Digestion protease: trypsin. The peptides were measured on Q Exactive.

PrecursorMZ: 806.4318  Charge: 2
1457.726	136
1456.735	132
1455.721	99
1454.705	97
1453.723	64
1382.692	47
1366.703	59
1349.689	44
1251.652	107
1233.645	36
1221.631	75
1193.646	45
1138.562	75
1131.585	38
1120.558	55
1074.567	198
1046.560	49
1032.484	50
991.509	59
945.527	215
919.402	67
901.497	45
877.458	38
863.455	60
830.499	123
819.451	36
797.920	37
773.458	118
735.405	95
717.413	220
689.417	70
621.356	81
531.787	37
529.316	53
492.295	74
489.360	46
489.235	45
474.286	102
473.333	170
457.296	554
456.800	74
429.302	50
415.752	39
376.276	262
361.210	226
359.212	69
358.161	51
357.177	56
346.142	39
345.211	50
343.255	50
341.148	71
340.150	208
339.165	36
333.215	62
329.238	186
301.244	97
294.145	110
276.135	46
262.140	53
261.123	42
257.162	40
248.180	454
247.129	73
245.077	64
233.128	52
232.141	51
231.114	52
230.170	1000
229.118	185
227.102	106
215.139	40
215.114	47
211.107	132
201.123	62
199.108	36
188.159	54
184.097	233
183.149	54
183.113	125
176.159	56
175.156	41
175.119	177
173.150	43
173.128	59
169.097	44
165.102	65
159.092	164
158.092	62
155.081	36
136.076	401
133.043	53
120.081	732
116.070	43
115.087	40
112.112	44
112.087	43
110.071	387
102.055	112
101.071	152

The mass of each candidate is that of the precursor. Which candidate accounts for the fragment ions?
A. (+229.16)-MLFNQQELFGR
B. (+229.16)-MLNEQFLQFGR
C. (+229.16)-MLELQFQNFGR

(+229.16)-MLFNQQELFGR, labeled A. b and y ions matched to peaks: 14 for A, 7 for B and 7 for C.

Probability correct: 99%
Peaks accounted for: y1 at 175.119; y2 at 232.141; y4 at 492.295; y7 at 877.458; y9 at 1138.562; y10 at 1251.652; b1 at 361.210; b2 at 474.286; b3 at 621.356; b4 at 735.405; b5 at 863.455; b6 at 991.509; b7 at 1120.558; b8 at 1233.645; y1-NH3 at 158.092; y2-NH3 at 215.114; a1 at 333.215; precursor-NH3(2+) at 797.920; Imm-Q at 101.071; Imm-E at 102.055; Imm-R-NH3 at 112.087; Imm-F at 120.081; whole tag at 230.170